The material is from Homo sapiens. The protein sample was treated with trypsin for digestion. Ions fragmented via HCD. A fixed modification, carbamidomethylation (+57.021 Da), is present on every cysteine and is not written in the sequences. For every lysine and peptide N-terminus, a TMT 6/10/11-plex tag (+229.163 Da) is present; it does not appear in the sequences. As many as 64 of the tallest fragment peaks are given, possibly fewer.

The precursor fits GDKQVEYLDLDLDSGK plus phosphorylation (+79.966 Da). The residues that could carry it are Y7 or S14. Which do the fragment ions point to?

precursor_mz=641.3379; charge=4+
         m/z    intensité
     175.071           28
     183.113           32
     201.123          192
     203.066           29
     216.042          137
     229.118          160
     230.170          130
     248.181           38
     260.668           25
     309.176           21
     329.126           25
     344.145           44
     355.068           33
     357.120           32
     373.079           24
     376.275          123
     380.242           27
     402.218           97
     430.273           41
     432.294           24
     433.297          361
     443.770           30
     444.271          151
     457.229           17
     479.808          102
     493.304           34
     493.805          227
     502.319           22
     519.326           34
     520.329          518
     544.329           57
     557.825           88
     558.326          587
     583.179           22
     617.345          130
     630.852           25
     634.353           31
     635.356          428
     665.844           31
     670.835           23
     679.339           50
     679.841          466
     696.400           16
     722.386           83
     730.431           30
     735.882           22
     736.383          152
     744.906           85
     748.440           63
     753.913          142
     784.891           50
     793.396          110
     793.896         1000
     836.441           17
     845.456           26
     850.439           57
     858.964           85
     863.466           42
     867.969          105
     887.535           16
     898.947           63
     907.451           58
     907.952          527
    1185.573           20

Site = Y7; peptide = GDKQVEY(+79.97)LDLDLDSGK. Looking at y3 at 520.329, b9++ at 793.896 and b11++ at 907.952, the match is with Y7, not with S14.

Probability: 99%
Assigned peaks: DS-CO internal = 175.071, VE-CO internal = 201.123, DS internal = 203.066, imm Y(ph) = 216.042, VE internal = 229.118, whole tag = 230.170, y3++ = 260.668, y4-H2O++ = 309.176, Y(+79.97)L-CO internal = 329.126, DLD internal = 344.145, EY(+79.97)-H2O internal = 355.068, Y(+79.97)L internal = 357.120, EY(+79.97) internal = 373.079, y1 = 376.275, b3++ = 380.242, b2 = 402.218, y2 = 433.297, b4++ = 444.271, LDLD internal = 457.229, b5++ = 493.805, y3-H2O = 502.319, y3 = 520.329, b6++ = 558.326, y4-H2O = 617.345, y4 = 635.356, b7-H2O++ = 670.835, b7++ = 679.841, y5-H2O = 730.431, b8++ = 736.383, y5 = 748.440, b9-H2O++ = 784.891, b9++ = 793.896, y6-H2O = 845.456, b10++ = 850.439, y6 = 863.466, b4 = 887.535, b11-H2O++ = 898.947, b11++ = 907.952